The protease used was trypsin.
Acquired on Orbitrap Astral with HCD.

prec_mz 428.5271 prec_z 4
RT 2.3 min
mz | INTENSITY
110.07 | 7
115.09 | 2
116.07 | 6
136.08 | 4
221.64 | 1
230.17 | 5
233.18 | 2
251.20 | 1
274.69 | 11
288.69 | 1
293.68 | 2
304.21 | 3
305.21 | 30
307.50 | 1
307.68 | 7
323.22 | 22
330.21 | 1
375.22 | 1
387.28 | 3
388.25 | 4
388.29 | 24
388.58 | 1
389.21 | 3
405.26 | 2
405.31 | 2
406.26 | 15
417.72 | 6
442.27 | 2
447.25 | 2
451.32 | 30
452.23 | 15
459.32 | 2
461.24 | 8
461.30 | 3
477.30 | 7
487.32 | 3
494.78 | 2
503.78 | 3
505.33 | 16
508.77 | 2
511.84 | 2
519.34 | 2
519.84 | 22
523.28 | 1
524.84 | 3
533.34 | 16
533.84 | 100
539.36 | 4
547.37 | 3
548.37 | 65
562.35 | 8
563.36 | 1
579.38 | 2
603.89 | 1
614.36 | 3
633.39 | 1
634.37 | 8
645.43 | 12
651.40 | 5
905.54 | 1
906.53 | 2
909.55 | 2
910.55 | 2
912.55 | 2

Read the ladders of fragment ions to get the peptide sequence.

Precursor record: m/z 428.5271 | charge 4+ | neutral mass 1710.079 Da.

The y ions, taken from the C-terminus, build up from water plus a proton (19.018):
y1 451.32: +432.30 = K(+304.21)
y2 548.37: +97.05 = P
y3 645.43: +97.06 = P
Step from the final y ion to the whole peptide (MH+): 1065.66 = a gap, not read here

b series from the N-terminal end, starting value H+ (1.007):
b1 406.26: +405.25 = T with the terminal +304.21
b2 505.33: +99.07 = V
b3 634.37: +129.04 = E

Between the cleavages of b 634.37 and y 645.43, by the precursor mass: 432.29 = K(+304.21)

Peptide: [TMTpro]-TVEK[TMTpro]PPK[TMTpro] | calculated mass: 1710.086 Da.

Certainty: very strong, 99%
Annotation: y2++ at 274.69, tag ion at 305.21, y3++ at 323.22, b1 at 406.26, y1 at 451.32, b2-H2O at 487.32, b2 at 505.33, b4-H2O++ at 524.84, b4++ at 533.84, y4++ at 539.36, y2 at 548.37, internal EK[TMTpro] at 562.35, y5++ at 603.89, b3 at 634.37, y3 at 645.43